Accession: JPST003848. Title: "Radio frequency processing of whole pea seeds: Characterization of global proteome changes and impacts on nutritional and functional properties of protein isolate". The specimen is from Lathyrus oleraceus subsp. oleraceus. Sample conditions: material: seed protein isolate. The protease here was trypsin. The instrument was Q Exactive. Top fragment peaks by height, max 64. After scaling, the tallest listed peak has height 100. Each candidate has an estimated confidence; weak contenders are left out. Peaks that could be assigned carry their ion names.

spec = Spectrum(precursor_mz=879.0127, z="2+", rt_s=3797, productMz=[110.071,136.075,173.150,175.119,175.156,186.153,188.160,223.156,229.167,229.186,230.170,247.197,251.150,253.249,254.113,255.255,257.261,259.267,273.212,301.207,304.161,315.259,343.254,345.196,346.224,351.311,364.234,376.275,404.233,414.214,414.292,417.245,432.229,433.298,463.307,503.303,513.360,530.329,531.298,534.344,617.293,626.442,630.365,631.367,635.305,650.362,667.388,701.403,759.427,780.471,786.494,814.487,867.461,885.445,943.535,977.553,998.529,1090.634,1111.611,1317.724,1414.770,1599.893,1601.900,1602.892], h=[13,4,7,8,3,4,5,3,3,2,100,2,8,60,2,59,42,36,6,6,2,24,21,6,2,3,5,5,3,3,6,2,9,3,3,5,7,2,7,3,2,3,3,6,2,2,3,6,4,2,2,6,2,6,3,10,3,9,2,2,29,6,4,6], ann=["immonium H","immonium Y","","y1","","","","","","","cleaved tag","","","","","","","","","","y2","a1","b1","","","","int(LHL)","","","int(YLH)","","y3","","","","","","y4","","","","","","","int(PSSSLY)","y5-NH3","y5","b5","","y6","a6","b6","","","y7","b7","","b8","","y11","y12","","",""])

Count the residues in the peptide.
It contains 13 residues.

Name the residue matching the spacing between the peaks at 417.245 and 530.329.
The distance between the peaks is 113.084, which fits the residue mass of leucine or isoleucine (L/I), 113.084.

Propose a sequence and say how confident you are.
[TMT6plex]-LPSSSLYLHLIER
Reliability: 0.99